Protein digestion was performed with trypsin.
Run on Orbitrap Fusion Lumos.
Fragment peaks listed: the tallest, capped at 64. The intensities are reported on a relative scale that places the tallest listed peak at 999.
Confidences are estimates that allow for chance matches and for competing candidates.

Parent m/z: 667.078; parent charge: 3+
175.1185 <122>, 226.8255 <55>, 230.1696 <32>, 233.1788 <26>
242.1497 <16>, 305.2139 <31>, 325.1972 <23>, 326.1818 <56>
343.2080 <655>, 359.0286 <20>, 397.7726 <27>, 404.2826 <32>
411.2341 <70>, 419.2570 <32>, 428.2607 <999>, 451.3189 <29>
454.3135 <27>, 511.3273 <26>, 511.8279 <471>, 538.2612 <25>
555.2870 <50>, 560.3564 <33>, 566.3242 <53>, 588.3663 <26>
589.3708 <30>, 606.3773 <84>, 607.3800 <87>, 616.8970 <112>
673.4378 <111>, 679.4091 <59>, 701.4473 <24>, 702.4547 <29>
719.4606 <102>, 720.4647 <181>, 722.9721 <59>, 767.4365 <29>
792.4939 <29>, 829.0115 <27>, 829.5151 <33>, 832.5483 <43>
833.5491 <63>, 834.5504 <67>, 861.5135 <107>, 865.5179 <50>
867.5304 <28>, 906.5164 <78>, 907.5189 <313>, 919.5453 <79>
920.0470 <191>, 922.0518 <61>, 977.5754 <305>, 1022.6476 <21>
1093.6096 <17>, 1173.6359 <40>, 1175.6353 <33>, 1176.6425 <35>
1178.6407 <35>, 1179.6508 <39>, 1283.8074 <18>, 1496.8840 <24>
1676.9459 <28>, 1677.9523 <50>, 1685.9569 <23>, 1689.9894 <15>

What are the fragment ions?
y1 = 175.1185, whole tag = 305.2139, y3-H2O = 325.1972, y3-NH3 = 326.1818, y3 = 343.2080, b2 2+ = 397.7726, b3 2+ = 454.3135, b4 2+ = 511.8279, y5-NH3 = 538.2612, y5 = 555.2870, b5 2+ = 560.3564, b6 2+ = 616.8970, b7 2+ = 673.4378, b8 2+ = 722.9721, y7 = 767.4365, b10 2+ = 829.0115, b10 2+ M+1 = 829.5151, y9 = 977.5754, b4 = 1022.6476

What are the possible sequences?
[+304.2071]-GK[+304.2071]IDPILVPDPAR
Estimated confidence: confident
Looks chimeric with: [+304.2071]-NFIIDPGVR, charge 2, m/z 667.89; its peaks: y4 = 428.2607, b2 = 566.3242, b3 = 679.4091, b4 = 792.4939, b5 = 907.5189